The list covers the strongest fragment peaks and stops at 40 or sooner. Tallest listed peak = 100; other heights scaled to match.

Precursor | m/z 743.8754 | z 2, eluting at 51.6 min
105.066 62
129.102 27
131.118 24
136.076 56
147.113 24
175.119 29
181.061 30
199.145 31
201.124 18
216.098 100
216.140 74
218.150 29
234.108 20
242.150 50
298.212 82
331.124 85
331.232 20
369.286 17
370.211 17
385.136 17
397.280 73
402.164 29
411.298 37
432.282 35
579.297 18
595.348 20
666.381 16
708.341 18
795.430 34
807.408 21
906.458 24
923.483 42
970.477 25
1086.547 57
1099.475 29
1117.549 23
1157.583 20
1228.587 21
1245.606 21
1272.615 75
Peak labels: {"Y immonium": 136.08, "b2": 242.15, "y1-H2O": 129.10, "y8": 970.48, "y1": 147.11, "y9": 1117.55, "y10-NH3": 1228.59, "y7": 807.41, "y10": 1245.61, "y5": 579.30, "y6": 708.34, "b3": 370.21}
Rank 1: LQQFYVETTETK
Certainty: very high, 99%
Modifications: none | Formula: C67H103N15O23 | Calculated monoisotopic mass: 1485.7351 Da | Bonds covered: 7 of 11 | Measured neutral mass: 1485.736 Da

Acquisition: The digesting enzyme was trypsin. Spectra were recorded on Q Exactive HF-X using HCD fragmentation.